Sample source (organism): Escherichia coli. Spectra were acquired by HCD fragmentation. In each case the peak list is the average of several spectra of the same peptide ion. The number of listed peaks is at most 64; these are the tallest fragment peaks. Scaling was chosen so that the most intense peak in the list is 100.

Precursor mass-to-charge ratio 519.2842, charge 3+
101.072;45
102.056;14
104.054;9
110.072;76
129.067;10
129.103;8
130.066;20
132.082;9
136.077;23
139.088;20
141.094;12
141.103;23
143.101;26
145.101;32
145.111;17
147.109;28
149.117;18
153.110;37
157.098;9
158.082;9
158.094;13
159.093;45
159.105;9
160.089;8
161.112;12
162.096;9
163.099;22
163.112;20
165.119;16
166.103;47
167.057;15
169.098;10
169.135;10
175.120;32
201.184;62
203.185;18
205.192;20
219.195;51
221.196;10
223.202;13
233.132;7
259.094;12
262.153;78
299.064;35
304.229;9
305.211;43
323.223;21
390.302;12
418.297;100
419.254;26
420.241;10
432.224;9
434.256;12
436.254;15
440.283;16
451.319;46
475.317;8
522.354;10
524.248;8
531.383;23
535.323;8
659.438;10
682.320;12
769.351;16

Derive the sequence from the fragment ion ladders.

Precursor m/z = 519.2842, charge = 3+, neutral mass = 1554.831 Da.

y series read C-terminus first; origin at water plus a proton (19.018):
y1 175.120: +156.102 = R
y2 262.153: +87.033 = S
y4 524.248: +262.095 = possibly D + F, or M + M
y6 682.320: +158.072 = possibly A + S, or G + T
y7 769.351: +87.031 = S
Difference between MH+ and the last y ion: 786.49 = a gap of unknown composition

b series (read from the N-terminus; start 1.007, a proton):
b1 418.297: +417.290 = L/I with the terminal +304.21
b2 531.383: +113.086 = L/I
b3 659.438: +128.055 = Q

b 659.438 plus y 769.351 differs from the neutral mass plus two protons by 128.06 = Q

These singly charged ions give only part of the sequence: [iTRAQ8plex]-LLQQS<158.072><262.095>SR. I and L are not distinguished.

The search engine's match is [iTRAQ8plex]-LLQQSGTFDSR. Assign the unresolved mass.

The gap of 158.072 is GT, calculated 158.069.
The gap of 262.095 is FD, calculated 262.095.
The peptide's calculated mass is 1554.831 Da.

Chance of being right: 99%
Identified fragments: 101.072 Q immonium, 158.094 y1-NH3, 175.120 y1, 262.153 y2, 305.211 intact tag, 390.302 a1, 418.297 b1, 524.248 y4, 531.383 b2, 659.438 b3, 682.320 y6, 769.351 y7